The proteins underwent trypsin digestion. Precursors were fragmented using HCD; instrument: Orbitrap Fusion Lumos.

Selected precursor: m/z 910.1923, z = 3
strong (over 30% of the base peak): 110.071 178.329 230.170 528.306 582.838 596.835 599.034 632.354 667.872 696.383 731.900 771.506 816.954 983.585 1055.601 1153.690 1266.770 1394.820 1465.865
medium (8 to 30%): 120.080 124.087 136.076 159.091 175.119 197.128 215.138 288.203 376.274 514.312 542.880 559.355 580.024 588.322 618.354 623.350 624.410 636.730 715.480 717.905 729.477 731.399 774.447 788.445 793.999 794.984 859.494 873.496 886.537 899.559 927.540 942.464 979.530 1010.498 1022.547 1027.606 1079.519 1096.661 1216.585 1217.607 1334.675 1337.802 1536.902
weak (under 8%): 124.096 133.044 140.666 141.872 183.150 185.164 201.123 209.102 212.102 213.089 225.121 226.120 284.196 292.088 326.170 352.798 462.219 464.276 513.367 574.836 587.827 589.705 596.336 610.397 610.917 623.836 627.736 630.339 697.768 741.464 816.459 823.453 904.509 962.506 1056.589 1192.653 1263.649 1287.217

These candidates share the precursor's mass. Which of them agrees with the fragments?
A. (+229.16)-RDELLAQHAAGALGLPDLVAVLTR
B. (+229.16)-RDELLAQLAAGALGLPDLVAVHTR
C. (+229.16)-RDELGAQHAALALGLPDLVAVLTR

Selected: A, (+229.16)-RDELLAQHAAGALGLPDLVAVLTR. b and y ions matched in the spectrum: 27 for A, 6 for B and 16 for C.

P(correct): 99%
Interpreted peaks:
- 175.119: y1
- 559.355: y5
- 771.506: y7
- 886.537: y8
- 983.585: y9
- 1096.661: y10
- 1153.690: y11
- 1266.770: y12
- 1337.802: y13
- 1394.820: y14
- 1465.865: y15
- 1536.902: y16
- 630.339: b3
- 927.540: b6
- 464.276: b6++
- 1055.601: b7
- 528.306: b7++
- 1192.653: b8
- 596.835: b8++
- 632.354: b9++
- 667.872: b10++
- 696.383: b11++
- 731.900: b12++
- 788.445: b13++
- 816.954: b14++
- 873.496: b15++
- 979.530: b17++
- 587.827: b8-H2O++
- 588.322: b8-NH3++
- 623.350: b9-H2O++
- 623.836: b9-NH3++
- 1027.606: a7
- 904.509: p-NH3+++
- 197.128: internal LT-H2O
- 209.102: internal HA
- 215.138: internal LT
- 284.196: internal LGL
- 326.170: internal LPD
- 110.071: imm. H
- 230.170: intact tag